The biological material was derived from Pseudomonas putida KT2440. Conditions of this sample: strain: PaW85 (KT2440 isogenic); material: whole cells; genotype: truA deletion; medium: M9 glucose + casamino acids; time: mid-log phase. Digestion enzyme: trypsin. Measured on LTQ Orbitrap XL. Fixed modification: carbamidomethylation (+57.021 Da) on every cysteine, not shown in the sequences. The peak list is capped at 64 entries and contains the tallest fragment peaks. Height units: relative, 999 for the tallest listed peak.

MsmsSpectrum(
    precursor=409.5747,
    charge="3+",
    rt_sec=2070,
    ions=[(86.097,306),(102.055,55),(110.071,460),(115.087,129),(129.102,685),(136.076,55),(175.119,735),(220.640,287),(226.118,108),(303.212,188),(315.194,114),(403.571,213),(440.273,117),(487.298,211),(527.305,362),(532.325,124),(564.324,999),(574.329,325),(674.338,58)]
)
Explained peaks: 86.097: imm(L/I), 110.071: imm(H), 136.076: imm(Y), 175.119: y1, 220.640: y3++, 303.212: y2, 315.194: b5++, 403.571: parent-H2O+++, 440.273: y3, 527.305: y4, 532.325: b4, 564.324: y9++
ID: VYRLPASHKR - 99%
Elemental formula: C55H91N19O13
Theoretical neutral mass: 1225.7044 Da
Error: -1.7 ppm
Share of listed intensity explained: 72%
Bonds covered: 7 of 9
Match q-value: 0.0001
From protein: ATP-dependent RNA helicase RhlE (rhlE, Q88D48)
Position in protein: 228-237
Protein's organism: Pseudomonas putida